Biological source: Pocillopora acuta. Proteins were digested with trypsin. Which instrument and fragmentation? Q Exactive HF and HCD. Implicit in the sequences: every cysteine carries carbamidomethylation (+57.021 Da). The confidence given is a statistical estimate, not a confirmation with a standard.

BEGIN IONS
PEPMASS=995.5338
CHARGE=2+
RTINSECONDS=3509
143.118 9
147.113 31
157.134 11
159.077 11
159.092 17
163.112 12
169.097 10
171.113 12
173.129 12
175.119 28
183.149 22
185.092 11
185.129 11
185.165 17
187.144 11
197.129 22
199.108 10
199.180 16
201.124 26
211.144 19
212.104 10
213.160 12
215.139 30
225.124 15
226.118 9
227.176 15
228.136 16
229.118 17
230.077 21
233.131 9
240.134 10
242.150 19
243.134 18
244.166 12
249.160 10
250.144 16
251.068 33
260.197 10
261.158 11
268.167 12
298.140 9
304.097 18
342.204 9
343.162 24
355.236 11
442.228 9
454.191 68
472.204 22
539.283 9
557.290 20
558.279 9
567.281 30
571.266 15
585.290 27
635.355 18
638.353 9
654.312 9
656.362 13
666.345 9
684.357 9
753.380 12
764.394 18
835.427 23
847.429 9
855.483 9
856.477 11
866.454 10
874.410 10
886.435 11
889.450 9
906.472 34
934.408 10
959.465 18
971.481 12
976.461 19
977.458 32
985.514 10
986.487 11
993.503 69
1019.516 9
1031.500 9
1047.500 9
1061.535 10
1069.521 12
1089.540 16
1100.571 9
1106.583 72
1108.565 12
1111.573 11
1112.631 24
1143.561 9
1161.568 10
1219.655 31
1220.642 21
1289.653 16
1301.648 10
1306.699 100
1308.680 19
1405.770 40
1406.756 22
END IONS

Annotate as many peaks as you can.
{"147.113": "y1+ +K", "260.197": "y2+ +I", "635.355": "y5+ +NNF", "764.394": "y6+ +E", "835.427": "y7+ +A", "906.472": "y8+ +A", "993.503": "y9+ +S", "1106.583": "y10+ +L", "1219.655": "y11+ +I", "1306.699": "y12+ +S", "1405.770": "y13+ +V", "243.134": "b2+ +EL", "472.204": "b5+ +GGD", "585.290": "b6+ +L", "684.357": "b7+ +V", "889.450": "y8-NH3+", "225.124": "b2-H2O+", "454.191": "b5-H2O+", "567.281": "b6-H2O+", "666.345": "b7-H2O+", "753.380": "b8-H2O+", "866.454": "b9-H2O+", "215.139": "a2+", "557.290": "a6+", "656.362": "a7+", "143.118": "internal LG-CO", "159.077": "internal SA", "171.113": "internal LG", "173.129": "internal SI-CO", "185.165": "internal LV-CO", "199.180": "internal IL-CO", "201.124": "internal SI", "213.160": "internal LV", "227.176": "internal IL", "228.136": "internal LGG", "229.118": "internal DL", "230.077": "internal GGD", "261.158": "internal FI", "343.162": "internal LGGD"}

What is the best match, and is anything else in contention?
ELGGDLVSILSAAENNFIK
Chance of being right: 0.90

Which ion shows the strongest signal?
m/z 1306.699 is due to y12+, that is, the last 12 residues (SILSAAENNFIK), charge 1+.

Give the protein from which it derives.
Macrophage mannose receptor 1-like (pdam_00010591, A0A3M6TWE4, Pocillopora damicornis), residues 1572 to 1590; the same sequence is also encoded elsewhere (other genes: 1).

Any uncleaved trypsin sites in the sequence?
No missed sites.

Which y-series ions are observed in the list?
y1, y2, y5, y6, y7, y8, y9, y10, y11, y12 and y13.